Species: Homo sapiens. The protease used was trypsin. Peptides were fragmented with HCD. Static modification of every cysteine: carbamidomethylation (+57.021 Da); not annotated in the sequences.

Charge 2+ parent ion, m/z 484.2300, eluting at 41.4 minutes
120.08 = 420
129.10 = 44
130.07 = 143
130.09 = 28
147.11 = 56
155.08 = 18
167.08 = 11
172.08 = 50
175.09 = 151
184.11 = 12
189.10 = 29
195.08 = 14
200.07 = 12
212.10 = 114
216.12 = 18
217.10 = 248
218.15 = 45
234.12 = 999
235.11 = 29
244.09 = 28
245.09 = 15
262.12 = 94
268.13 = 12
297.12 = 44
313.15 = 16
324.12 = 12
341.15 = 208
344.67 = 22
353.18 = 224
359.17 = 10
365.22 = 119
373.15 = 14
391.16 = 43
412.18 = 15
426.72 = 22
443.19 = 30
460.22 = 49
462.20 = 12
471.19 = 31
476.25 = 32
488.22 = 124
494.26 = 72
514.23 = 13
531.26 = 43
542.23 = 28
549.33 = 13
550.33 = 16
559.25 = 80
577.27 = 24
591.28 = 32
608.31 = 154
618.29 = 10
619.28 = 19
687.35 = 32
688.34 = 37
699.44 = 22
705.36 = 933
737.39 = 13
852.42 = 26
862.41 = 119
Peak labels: imm(F) = 120.08 | y1-H2O = 129.10 | y1-NH3 = 130.09 | y1 = 147.11 | PN-CO internal = 184.11 | PN internal = 212.10 | y2 = 218.15 | a2 = 235.11 | NE internal = 244.09 | b2-H2O = 245.09 | PNE internal = 341.15 | y6-NH3++ = 344.67 | y6++ = 353.18 | FPN internal = 359.17 | y3 = 365.22 | NEF-H2O internal = 373.15 | NEF internal = 391.16 | y7++ = 426.72 | NEFA internal = 462.20 | y4-H2O = 476.25 | FPNE internal = 488.22 | y4 = 494.26 | PNEFA internal = 559.25 | y5-NH3 = 591.28 | y5 = 608.31 | y6-H2O = 687.35 | y6-NH3 = 688.34 | y6 = 705.36 | y7 = 852.42
Best match: N[+0.9840]FPNEFAK
Confidence: low
Other candidates: NFPNEFAK selected as M+1 (very low)
Protein: Density-regulated protein (DENR, O43583)
Position in protein: 60-67
Organism: Homo sapiens
Neutral mass: 966.445 Da